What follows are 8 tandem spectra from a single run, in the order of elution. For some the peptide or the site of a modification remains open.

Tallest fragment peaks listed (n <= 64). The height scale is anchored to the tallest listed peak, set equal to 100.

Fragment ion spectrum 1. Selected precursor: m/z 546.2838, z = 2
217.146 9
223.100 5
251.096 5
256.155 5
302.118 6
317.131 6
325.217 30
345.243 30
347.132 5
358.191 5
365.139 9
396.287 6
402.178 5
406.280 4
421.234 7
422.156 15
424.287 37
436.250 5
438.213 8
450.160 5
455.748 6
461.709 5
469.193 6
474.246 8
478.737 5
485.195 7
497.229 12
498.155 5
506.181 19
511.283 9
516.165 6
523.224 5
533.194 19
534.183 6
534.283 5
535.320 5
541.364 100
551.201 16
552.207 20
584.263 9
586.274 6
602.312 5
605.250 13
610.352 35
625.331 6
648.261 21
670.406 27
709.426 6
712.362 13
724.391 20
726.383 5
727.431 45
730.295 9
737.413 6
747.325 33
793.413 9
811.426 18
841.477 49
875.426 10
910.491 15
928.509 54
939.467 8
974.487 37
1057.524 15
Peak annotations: 345.243 (y3); 541.364 (y5); 670.406 (y6); 727.431 (y7); 841.477 (y8); 421.234 (y8++); 928.509 (y9); 251.096 (b2); 365.139 (b3); 422.156 (b4); 551.201 (b5); 648.261 (b6); 747.325 (b7); 875.426 (b8); 438.213 (b8++); 974.487 (b9); 709.426 (y7-H2O); 910.491 (y9-H2O); 455.748 (y9-H2O++); 347.132 (b3-H2O); 533.194 (b5-H2O); 534.183 (b5-NH3); 730.295 (b7-NH3); 478.737 (b9-H2O++); 424.287 (int. PVKV)
Sequences that fit:
- YSNGEPVKVV | 0.99
Elemental formula: C49H78N12O16; Matched intensity: 61%; Precursor neutral mass: 1090.553 Da; Cleavage: one end was not made by the enzyme

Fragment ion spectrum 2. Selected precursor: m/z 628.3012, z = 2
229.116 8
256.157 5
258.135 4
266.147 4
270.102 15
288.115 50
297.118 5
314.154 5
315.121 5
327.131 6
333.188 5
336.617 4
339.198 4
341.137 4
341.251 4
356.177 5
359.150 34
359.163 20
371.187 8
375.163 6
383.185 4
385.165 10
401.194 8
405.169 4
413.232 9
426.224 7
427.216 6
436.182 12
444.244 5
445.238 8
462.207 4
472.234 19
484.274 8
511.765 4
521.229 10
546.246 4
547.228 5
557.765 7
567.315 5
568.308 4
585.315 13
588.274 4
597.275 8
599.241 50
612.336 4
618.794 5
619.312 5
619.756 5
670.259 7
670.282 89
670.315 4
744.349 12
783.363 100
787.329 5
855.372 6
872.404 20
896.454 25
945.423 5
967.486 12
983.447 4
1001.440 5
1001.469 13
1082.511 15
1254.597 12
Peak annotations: 436.182 (y3); 599.241 (y4); 670.282 (y5); 783.363 (y6); 896.454 (y7); 967.486 (y8); 1082.511 (y9); 288.115 (b3); 359.150 (b4); 472.234 (b5); 585.315 (b6); 327.131 (y5-NH3++); 383.185 (y6-H2O++); 270.102 (b3-H2O); 341.137 (b4-H2O); 567.315 (b6-H2O); 444.244 (a5); 618.794 (precursor-H2O++); 1254.597 (precursor); 413.232 (int. DALL)
Sequences that fit:
- ATDALLAYC[Carbamidomethyl]EK via the M+1 peak | 0.99
Elemental formula: C54H87N13O19S; Matched intensity: 63%; Precursor neutral mass: 1254.588 Da (M+1 peak)

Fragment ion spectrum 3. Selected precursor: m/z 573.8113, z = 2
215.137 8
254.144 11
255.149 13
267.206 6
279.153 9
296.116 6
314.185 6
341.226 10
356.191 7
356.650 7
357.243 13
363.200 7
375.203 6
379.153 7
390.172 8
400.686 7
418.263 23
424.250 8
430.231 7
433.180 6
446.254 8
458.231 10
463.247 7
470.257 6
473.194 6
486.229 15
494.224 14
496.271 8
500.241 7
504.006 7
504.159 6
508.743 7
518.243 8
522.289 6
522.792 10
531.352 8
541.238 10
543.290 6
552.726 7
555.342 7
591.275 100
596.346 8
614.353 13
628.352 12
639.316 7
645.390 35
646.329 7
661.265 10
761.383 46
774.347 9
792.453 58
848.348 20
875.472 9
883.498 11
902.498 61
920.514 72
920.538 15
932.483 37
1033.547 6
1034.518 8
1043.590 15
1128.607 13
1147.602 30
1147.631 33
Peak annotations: 494.224 (y4); 591.275 (y5); 761.383 (y7); 215.137 (b2); 555.342 (b6); 390.172 (y3-NH3); 254.144 (b3-H2O); 424.250 (b5-H2O)
Sequences that fit:
- LTGLGLPSEMK via the M+1 peak | 0.65
Precursor neutral mass: 1145.608 Da (M+1 peak)

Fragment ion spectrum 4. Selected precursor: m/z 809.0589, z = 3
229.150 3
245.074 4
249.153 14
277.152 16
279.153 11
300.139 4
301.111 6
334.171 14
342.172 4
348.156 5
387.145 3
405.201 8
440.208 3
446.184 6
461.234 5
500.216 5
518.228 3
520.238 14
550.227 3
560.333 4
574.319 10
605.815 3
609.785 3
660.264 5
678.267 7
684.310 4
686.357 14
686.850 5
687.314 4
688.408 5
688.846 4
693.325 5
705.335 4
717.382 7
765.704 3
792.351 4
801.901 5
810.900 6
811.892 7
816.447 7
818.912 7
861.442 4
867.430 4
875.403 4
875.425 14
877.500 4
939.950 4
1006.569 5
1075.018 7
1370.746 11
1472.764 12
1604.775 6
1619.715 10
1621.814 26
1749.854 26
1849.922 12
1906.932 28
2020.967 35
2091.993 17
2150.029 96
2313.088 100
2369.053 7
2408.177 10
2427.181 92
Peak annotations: 574.319 (y5); 816.447 (y7); 810.900 (y14++); 1749.854 (y15); 875.425 (y15++); 2020.967 (y18); 2091.993 (y19); 1075.018 (y20++); 277.152 (b2); 334.171 (b3); 520.238 (b5); 2150.029 (b20); 279.153 (y5-NH3++); 801.901 (y14-H2O++); 301.111 (int. GADG)
Sequences that fit:
- IYGADGVD[Methyl]YTPEADKEIANLEK | 0.30
Precursor neutral mass: 2424.155 Da

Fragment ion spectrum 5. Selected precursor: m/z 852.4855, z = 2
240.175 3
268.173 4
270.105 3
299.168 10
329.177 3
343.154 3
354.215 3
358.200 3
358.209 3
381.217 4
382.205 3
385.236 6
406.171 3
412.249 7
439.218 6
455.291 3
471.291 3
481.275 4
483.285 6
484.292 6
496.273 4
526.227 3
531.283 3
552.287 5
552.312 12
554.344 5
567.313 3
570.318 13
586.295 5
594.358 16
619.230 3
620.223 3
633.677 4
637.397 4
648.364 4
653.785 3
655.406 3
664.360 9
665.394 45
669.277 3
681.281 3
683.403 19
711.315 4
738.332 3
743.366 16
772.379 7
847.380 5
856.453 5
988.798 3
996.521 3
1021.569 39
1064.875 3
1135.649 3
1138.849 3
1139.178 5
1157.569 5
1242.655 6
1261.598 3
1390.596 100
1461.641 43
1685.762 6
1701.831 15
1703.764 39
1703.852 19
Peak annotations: 358.209 (y3); 471.291 (y4); 1021.569 (y10); 299.168 (b3); 412.249 (b4); 483.285 (b5); 570.318 (b6); 683.403 (b7); 552.312 (b6-H2O); 665.394 (b7-H2O); 455.291 (a5); 655.406 (a7)
Sequences that fit:
- AVQLASLPPAGDILPNK | 0.75
Precursor neutral mass: 1702.956 Da

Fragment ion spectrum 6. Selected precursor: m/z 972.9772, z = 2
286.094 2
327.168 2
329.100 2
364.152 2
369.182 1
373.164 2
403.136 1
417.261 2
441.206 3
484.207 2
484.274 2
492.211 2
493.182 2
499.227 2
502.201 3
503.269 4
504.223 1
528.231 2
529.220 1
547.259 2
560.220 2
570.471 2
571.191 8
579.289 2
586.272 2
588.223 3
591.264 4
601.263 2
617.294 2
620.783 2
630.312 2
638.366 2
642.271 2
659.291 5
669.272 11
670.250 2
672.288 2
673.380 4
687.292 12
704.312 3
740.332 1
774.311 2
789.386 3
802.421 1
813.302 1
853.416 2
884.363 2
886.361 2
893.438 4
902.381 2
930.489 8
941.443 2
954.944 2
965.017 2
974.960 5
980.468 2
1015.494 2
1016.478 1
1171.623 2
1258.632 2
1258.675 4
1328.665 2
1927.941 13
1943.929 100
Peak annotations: 673.380 (y7); 802.421 (y8); 930.489 (y9); 1171.623 (y12); 1258.675 (y13); 588.223 (b6); 687.292 (b7); 774.311 (b8); 902.381 (b10); 571.191 (b6-NH3); 669.272 (b7-H2O); 884.363 (b10-H2O)
Sequences that fit:
- ANSEDAVSGALQEAVDAGIK | 0.90
Elemental formula: C80H133N23O33; Matched intensity: 21%; Precursor neutral mass: 1943.940 Da; Cleavage: one end was not made by the enzyme

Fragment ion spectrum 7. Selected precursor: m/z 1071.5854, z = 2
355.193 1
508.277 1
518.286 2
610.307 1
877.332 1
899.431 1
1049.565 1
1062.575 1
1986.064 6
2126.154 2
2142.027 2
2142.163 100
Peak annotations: 518.286 (y5); 1986.064 (y20); 355.193 (b3); 899.431 (b9); 1062.575 (precursor-H2O++); 2142.163 (precursor)
Sequences that fit:
- [Carbamidomethyl]-VPTPTGSTTILTAVVEGNVTK | 0.40
Precursor neutral mass: 2141.156 Da

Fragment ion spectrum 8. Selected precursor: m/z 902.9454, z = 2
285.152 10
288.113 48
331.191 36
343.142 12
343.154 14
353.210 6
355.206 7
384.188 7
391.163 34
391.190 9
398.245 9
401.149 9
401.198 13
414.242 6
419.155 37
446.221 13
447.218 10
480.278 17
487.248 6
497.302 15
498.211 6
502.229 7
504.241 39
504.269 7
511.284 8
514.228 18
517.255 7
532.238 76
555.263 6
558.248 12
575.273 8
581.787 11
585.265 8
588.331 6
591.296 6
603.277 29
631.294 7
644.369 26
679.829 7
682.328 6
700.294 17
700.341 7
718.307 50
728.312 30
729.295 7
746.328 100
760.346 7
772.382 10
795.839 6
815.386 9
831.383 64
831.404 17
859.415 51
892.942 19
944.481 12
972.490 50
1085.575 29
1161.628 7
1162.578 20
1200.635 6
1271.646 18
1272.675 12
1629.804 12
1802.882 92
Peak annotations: 331.191 (y3); 446.221 (y4); 517.255 (y5); 631.294 (y6); 746.328 (y7); 859.415 (y8); 972.490 (y9); 1085.575 (y10); 1271.646 (y12); 288.113 (b3); 419.155 (b4); 532.238 (b5); 603.277 (b6); 718.307 (b7); 831.383 (b8); 944.481 (b9); 728.312 (y7-H2O); 729.295 (y7-NH3); 401.149 (b4-H2O); 514.228 (b5-H2O); 585.265 (b6-H2O); 700.294 (b7-H2O); 391.163 (a4); 504.241 (a5); 892.942 (precursor-H2O++)
Sequences that fit:
- TADMIADILIDNADPSK via the M+2 peak | 0.99
Elemental formula: C76H127N19O29S; Matched intensity: 64%; Precursor neutral mass: 1803.876 Da (M+2 peak)

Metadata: Proteolytic enzyme: trypsin.